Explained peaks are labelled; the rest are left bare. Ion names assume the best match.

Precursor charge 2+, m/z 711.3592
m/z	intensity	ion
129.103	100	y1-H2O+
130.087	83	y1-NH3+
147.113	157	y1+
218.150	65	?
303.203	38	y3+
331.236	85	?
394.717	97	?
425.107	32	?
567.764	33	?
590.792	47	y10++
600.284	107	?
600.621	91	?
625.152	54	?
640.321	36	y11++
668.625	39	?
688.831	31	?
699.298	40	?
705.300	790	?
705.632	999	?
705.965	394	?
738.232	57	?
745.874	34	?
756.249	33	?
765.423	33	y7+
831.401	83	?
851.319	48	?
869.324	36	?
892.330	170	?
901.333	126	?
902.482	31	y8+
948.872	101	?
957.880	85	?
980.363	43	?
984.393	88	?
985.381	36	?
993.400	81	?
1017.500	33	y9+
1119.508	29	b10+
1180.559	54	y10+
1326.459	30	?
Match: AAVYN[Deamidated]HFISDGVK, 90%
PTMs: deamidation on N5
Molecular formula: C65H96N16O20
Calculated monoisotopic mass: 1420.6987 Da
Precursor mass error: +3.6 ppm
Bonds covered: 7 of 12
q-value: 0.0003
From protein: Complement C3 (C3, Q2UVX4)
Neutral mass: 1420.704 Da
Order taken from the database: F7-D10, G11-V12

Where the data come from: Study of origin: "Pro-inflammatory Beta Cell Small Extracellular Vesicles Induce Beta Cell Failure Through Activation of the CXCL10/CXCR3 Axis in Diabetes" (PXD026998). Sample from Mus musculus. Pelleted small EVs lysed in 2% SDS, BCA quantified, trypsin digested overnight; nanoLC-MS/MS on Orbitrap Fusion Lumos in data-dependent mode; MaxQuant/Andromeda search against mouse SwissProt, label-free with match between runs. Experimental condition: strain: MIN6; material: small extracellular vesicles from beta cells. Cleavage enzyme: trypsin. The instrument was Orbitrap Fusion Lumos, and the fragmentation method was HCD.